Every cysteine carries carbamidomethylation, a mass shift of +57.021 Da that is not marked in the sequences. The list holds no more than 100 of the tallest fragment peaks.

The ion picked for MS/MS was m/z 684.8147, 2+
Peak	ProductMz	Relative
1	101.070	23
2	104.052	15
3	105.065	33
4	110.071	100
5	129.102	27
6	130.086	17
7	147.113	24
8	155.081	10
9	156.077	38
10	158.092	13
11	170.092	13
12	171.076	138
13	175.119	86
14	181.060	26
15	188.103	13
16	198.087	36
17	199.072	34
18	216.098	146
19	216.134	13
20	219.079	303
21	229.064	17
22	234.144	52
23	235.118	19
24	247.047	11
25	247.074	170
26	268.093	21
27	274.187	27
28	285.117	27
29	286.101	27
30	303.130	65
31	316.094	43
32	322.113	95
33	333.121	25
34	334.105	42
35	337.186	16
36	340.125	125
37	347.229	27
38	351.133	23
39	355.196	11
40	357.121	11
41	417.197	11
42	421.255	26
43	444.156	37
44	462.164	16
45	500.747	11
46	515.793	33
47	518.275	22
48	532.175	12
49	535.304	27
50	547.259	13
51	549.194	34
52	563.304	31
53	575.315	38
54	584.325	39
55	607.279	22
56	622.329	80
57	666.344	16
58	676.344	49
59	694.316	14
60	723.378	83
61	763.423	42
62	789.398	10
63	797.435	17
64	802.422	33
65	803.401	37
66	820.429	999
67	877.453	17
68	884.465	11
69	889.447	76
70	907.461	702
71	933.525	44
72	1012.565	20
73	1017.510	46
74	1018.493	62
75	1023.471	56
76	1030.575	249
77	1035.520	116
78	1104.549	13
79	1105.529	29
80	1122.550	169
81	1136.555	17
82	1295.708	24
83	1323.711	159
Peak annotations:
175.119	y1
274.187	y2
421.255	y3
622.329	y5
723.378	y6
820.429	y7
907.461	y8
1035.520	y9
1122.550	y10
247.074	b2
334.105	b3
462.164	b4
549.194	b5
158.092	y1-17
518.275	y4-17
802.422	y7-18
803.401	y7-17
889.447	y8-18
1017.510	y9-18
1018.493	y9-17
1104.549	y10-18
1105.529	y10-17
229.064	b2-18
316.094	b3-18
444.156	b4-18
532.175	b5-17
219.079	a2
188.103	int. SQ-28
198.087	int. SQ-18
216.098	int. SQ
285.117	int. SQS-18
303.130	int. SQS
101.070	immonium Q
104.052	immonium M
Match: DMSQSPTSNFVR
Confidence: 99%
Modified residues: none
Calculated mass: 1367.6140 Da
Bonds covered: 9 of 11
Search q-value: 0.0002
Order not shown by the fragments: D1-M2, S8-N9

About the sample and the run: Cell lysate digested and fractionated offline (about 48 fractions); fractions analysed by LC-MS/MS on an Orbitrap Fusion Lumos, processed with MaxQuant. The peptides result from digestion with trypsin. The measurements were made on Orbitrap Fusion Lumos.